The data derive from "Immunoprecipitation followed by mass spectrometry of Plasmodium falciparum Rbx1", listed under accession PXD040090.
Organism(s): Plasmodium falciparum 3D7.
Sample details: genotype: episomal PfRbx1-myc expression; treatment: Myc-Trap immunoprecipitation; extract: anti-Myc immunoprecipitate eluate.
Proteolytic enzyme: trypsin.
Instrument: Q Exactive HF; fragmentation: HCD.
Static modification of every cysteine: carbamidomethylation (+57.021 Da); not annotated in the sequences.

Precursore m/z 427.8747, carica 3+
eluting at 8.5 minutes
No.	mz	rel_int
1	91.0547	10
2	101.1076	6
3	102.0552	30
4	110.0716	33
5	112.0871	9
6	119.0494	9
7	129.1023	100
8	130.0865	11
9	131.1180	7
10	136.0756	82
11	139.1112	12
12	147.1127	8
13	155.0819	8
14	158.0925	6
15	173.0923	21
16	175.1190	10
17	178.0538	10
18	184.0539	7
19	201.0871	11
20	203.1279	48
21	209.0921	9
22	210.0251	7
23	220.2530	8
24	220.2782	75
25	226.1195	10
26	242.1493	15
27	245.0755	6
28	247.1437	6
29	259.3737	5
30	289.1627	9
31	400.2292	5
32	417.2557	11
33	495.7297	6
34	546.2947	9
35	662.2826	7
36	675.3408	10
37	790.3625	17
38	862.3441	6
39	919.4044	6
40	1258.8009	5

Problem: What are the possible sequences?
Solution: YKAEDEENRK
Reliability: firm
Could also be: none

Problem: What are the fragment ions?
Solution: 147.1127 -> y1 +K, 417.2557 -> y3 +NR, 546.2947 -> y4 +E, 675.3408 -> y5 +E, 790.3625 -> y6 +D, 919.4044 -> y7 +E, 495.7297 -> y8++ +A, 129.1023 -> y1-H2O, 130.0865 -> y1-NH3, 400.2292 -> y3-NH3, 101.1076 -> immonium K, 102.0552 -> immonium E, 112.0871 -> immonium R-NH3, 136.0756 -> immonium Y

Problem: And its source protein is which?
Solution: Heat shock 70 kDa protein (P11144), residues 538 to 547; number of other genes with the same peptide: 2.

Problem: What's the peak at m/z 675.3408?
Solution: The signal at m/z 675.3408 is annotated y5: the last 5 residues (EENRK), charge 1+.